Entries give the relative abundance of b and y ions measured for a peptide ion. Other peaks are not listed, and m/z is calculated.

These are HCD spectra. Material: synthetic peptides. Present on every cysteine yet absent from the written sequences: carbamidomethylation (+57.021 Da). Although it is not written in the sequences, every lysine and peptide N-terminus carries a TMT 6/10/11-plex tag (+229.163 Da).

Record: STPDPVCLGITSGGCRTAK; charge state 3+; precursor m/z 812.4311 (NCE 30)
1336.720:30 <y(11)>
1269.671:30 <b(10)>
1166.615:80 <y(9)>
1156.587:60 <b(9)>
1099.566:40 <b(8)>
1065.567:50 <y(8)>
1060.046:50 <y(18) 2+>
1009.522:280 <y(17) 2+>
986.481:50 <b(7)>
978.535:50 <y(7)>
960.995:40 <y(16) 2+>
921.514:30 <y(6)>
903.482:999 <y(15) 2+>
826.451:100 <b(6)>
805.421:90 <y(13) 2+>
727.382:30 <b(5)>
725.406:110 <y(12) 2+>
668.864:40 <y(11) 2+>
640.353:20 <y(10) 2+>
630.330:809 <b(4)>
583.811:30 <y(9) 2+>
548.361:40 <y(3)>
447.313:30 <y(2)>
418.250:240 <b(2)>
376.276:220 <y(1)>
317.202:140 <b(1)>

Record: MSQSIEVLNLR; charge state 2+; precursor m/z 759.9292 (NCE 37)
1344.740:140 <b(10)>
1231.655:170 <b(9)>
1158.648:629 <y(10)>
1117.612:220 <b(8)>
1071.616:160 <y(9)>
1004.528:549 <b(7)>
943.557:290 <y(8)>
905.460:999 <b(6)>
856.525:120 <y(7)>
776.417:310 <b(5)>
743.441:150 <y(6)>
663.333:410 <b(4)>
614.398:430 <y(5)>
576.301:280 <b(3)>
515.330:120 <y(4)>
448.243:210 <b(2)>
402.246:100 <y(3)>
361.211:490 <b(1)>
288.203:120 <y(2)>
175.119:609 <y(1)>

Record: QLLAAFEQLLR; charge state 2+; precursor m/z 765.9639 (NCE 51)
1060.615:10 <y(9)>
1002.582:30 <b(7)>
947.531:20 <y(8)>
876.494:20 <y(7)>
873.540:50 <b(6)>
805.457:10 <y(6)>
726.471:380 <b(5)>
658.388:20 <y(5)>
655.434:599 <b(4)>
584.397:519 <b(3)>
529.346:90 <y(4)>
471.313:639 <b(2)>
403.232:40 <y(6) 2+>
401.287:60 <y(3)>
358.229:999 <b(1)>
288.203:80 <y(2)>
175.119:609 <y(1)>

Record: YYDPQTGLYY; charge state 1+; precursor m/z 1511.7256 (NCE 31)
1330.652:60 <b(9)>
1167.588:130 <b(8)>
1054.504:130 <b(7)>
997.483:60 <b(6)>
896.435:110 <b(5)>
841.409:40 <y(7)>
768.377:20 <b(4)>
671.324:999 <b(3)>
556.297:100 <b(2)>
393.234:120 <b(1)>
345.145:10 <y(2)>

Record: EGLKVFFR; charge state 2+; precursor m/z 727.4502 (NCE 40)
1132.713:80 <b(6)>
1095.688:310 <y(7)>
1038.666:60 <y(6)>
985.645:130 <b(5)>
925.582:100 <y(5)>
886.576:180 <b(4)>
640.394:280 <b(7) 2+>
568.324:170 <y(4)>
566.860:420 <b(6) 2+>
548.347:430 <y(7) 2+>
529.318:260 <b(3)>
493.326:350 <b(5) 2+>
469.256:150 <y(3)>
463.295:50 <y(5) 2+>
443.792:340 <b(4) 2+>
416.234:230 <b(2)>
359.213:519 <b(1)>
322.187:170 <y(2)>
175.119:999 <y(1)>

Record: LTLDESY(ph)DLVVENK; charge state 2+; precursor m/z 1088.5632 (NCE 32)
1833.872:130 <y(13)>
1732.824:90 <y(12)>
1686.808:90 <b(12)>
1619.740:190 <y(11)>
1557.765:140 <b(11)>
1504.713:70 <y(10)>
1458.697:250 <b(10)>
1375.671:120 <y(9)>
1359.628:190 <b(9)>
1246.544:480 <b(8)>
1045.609:120 <y(7)>
930.582:410 <y(6)>
888.488:150 <b(6)>
817.498:200 <y(5)>
801.456:280 <b(5)>
718.430:619 <y(4)>
672.413:999 <b(4)>
619.361:649 <y(3)>
557.386:260 <b(3)>
490.319:500 <y(2)>
444.302:420 <b(2)>
376.276:639 <y(1)>
343.254:599 <b(1)>

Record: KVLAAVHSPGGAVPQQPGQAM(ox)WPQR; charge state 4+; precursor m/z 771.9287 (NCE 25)
1439.685:100 <y(12)>
1342.632:10 <y(11)>
1264.814:20 <b(8)>
1214.573:50 <y(10)>
1177.782:10 <b(7)>
1086.515:480 <y(9)>
1040.723:20 <b(6)>
1000.096:230 <b(16) 2+>
989.462:30 <y(8)>
936.067:120 <b(15) 2+>
932.441:20 <y(7)>
833.802:10 <b(21) 3+>
823.511:999 <b(13) 2+>
805.399:20 <y(14) 2+>
804.382:50 <y(6)>
784.790:20 <b(20) 3+>
773.977:150 <b(12) 2+>
769.880:10 <y(13) 2+>
738.459:20 <b(11) 2+>
733.345:20 <y(5)>
720.346:420 <y(12) 2+>
718.425:40 <b(18) 3+>
667.067:280 <b(16) 3+>
632.911:100 <b(8) 2+>
624.380:110 <b(15) 3+>
607.790:30 <y(10) 2+>
589.395:40 <b(7) 2+>
586.310:30 <y(4)>
581.694:20 <b(14) 3+>
549.343:360 <b(13) 3+>
543.761:310 <y(9) 2+>
520.865:10 <b(6) 2+>
516.320:180 <b(12) 3+>
492.641:10 <b(11) 3+>
400.230:70 <y(3)>
175.119:10 <y(1)>

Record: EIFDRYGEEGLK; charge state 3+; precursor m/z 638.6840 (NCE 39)
1024.551:180 <y(7)>
861.488:350 <y(6)>
804.466:140 <y(5)>
778.420:370 <y(11) 2+>
734.392:699 <b(4)>
721.878:130 <y(10) 2+>
713.346:110 <b(10) 2+>
684.835:150 <b(9) 2+>
675.424:440 <y(4)>
620.314:190 <b(8) 2+>
619.365:340 <b(3)>
590.830:869 <y(8) 2+>
546.381:779 <y(3)>
489.360:230 <y(2)>
472.297:430 <b(2)>
445.750:340 <b(5) 2+>
376.276:999 <y(1)>
359.213:589 <b(1)>

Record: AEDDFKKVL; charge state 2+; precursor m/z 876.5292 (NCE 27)
1451.851:30 <y(8)>
1322.808:50 <y(7)>
1207.781:150 <y(6)>
1164.630:40 <b(6)>
1092.755:260 <y(5)>
945.686:30 <y(4)>
810.982:999 <b(8) 2+>
807.372:30 <b(5)>
761.448:350 <b(7) 2+>
726.429:60 <y(8) 2+>
661.908:110 <y(7) 2+>
660.304:430 <b(4)>
604.394:460 <y(6) 2+>
588.428:70 <y(3)>
546.881:440 <y(5) 2+>
545.277:400 <b(3)>
473.347:20 <y(4) 2+>
430.250:100 <b(2)>
301.207:90 <b(1)>